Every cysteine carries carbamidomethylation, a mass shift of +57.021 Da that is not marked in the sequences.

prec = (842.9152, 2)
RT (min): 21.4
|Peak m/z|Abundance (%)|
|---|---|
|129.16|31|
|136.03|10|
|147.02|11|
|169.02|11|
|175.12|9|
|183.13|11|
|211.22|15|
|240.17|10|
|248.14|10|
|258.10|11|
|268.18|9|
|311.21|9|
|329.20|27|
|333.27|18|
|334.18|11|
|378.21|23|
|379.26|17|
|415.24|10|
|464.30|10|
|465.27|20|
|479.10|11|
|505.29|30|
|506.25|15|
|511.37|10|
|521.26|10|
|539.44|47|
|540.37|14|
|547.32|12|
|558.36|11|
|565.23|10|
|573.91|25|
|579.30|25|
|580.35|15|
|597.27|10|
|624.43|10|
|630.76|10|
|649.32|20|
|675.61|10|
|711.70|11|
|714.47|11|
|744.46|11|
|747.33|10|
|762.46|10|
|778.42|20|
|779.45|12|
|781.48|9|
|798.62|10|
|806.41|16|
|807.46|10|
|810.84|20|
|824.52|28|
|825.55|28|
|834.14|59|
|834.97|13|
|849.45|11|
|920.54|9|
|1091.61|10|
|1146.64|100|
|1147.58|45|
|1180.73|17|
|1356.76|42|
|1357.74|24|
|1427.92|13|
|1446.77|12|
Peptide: KEAPLPEAAEGSPCTK
Confidence in the match: confident
Elemental formula: C71H117N19O26S
Theoretical neutral mass: 1683.8138 Da
Explained intensity: 52%
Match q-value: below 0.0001
Source protein: Transmembrane protein (TGME49_312150, A0A125YW17)
Species: Toxoplasma gondii
Neutral mass: 1683.816 Da
Order not shown by the fragments: K1-E2, P4-L5, P6-E7, G11-S12, P13-C14, T15-K16
Ion assignments:
ion	m/z
y2	248.14
y4	505.29
y6	649.32
y7	778.42
y8	849.45
y9	920.54
y11	1146.64
y11^2	573.91
y13	1356.76
y14^2	714.47
b2	258.10
b3	329.20
b5	539.44
b12	1180.73
y1-18	129.16
b2-18	240.17
b3-18	311.21
a5	511.37
precursor-18^2	834.14
b5 M+1	540.37
y7 M+1	779.45
y11 M+1	1147.58
y13 M+1	1357.74

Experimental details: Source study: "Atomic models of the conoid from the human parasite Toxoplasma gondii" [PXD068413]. The biological source of the sample is Toxoplasma gondii. Enzyme used for proteolysis: trypsin. Analysis was carried out on Orbitrap Eclipse. The fragment scans are low resolution (about ±0.5 m/z).